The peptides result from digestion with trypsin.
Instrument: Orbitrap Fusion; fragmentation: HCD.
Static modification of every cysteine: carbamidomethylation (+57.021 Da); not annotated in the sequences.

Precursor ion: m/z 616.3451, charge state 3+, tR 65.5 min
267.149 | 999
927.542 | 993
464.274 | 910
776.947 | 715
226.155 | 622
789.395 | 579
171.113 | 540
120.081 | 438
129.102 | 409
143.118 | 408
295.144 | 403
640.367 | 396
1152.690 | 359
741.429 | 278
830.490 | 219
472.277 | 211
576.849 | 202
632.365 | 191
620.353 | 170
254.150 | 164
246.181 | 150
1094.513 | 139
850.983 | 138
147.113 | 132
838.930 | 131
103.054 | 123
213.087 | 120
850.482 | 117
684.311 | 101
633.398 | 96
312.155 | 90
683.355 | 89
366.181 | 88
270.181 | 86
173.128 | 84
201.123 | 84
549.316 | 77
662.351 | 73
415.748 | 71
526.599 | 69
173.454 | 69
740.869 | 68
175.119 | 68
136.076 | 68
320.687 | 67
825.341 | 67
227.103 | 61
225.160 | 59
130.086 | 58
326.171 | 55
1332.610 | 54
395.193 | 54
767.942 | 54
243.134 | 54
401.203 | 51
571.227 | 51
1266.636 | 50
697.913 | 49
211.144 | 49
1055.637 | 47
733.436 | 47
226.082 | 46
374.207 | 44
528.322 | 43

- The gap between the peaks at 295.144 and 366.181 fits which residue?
  The peaks are 71.037 apart, matching alanine (A) with residue mass 71.037.

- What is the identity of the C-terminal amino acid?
  Arginine, written R.

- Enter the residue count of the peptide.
  16 residues long.

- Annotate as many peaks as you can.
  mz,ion
175.119,y1
549.316,y4
620.353,y5
733.436,y6
830.490,y7
415.748,y7^2+
927.542,y8
464.274,y8^2+
1055.637,y9
528.322,y9^2+
1152.690,y10
576.849,y10^2+
697.913,y12^2+
741.429,y13^2+
776.947,y14^2+
850.482,y15^2+
295.144,b2
366.181,b3
632.365,y11-H2O^2+
767.942,y14-H2O^2+
267.149,a2
173.128,internal-SL-CO
201.123,internal-SL
211.144,internal-PI
226.155,internal-PK
227.103,internal-EP
243.134,internal-LE
401.203,internal-ASLE
120.081,immonium F
850.983,y15^2+ isotope

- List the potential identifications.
  FFASLEPKPPIAFVQR - 0.99

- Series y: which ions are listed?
  y1, y4, y5, y6, y7, y8, y9, y10, y12, y13, y14 and y15.

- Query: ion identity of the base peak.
  The peak at m/z 267.149 is the ion a2, which here means the first 2 residues (FF), charge 1+, minus CO.